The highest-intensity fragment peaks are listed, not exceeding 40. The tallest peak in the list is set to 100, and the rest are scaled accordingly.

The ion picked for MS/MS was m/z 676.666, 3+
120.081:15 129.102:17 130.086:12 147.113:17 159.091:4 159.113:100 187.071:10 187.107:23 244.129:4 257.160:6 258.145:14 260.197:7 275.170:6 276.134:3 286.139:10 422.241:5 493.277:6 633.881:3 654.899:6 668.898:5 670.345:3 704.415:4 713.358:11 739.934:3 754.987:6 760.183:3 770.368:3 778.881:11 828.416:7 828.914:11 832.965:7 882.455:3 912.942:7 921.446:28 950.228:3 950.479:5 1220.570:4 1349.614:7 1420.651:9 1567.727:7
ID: SVGEVMSIGRNFEEAFQK - 0.99
Chemical formula: C88H138N24O29S
Calculated monoisotopic mass: 2026.9782 Da
Bond coverage: 9 of 17
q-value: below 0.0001
Labelled peaks: 159.113 -> a2, 921.446 -> y16 2+, 187.107 -> b2, 129.102 -> y1-H2O, 147.113 -> y1, 120.081 -> Imm-F, 258.145 -> y2-NH3, 130.086 -> y1-NH3, 828.914 -> y14 2+ M+1, 778.881 -> y13 2+, 713.358 -> y12 2+, 187.071 -> internal GE, 286.139 -> internal VGE, 828.416 -> y14 2+, 257.160 -> y2-H2O, 275.170 -> y2, 493.277 -> y4, 422.241 -> y3, 244.129 -> b3, 276.134 -> internal FQ, 770.368 -> y13-NH3 2+

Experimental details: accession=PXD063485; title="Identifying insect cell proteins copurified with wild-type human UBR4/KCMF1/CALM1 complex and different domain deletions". Source organism: Trichoplusia ni. Digestion: trypsin. The mass spectrometer used was Orbitrap Exploris 480, with HCD as the fragmentation method.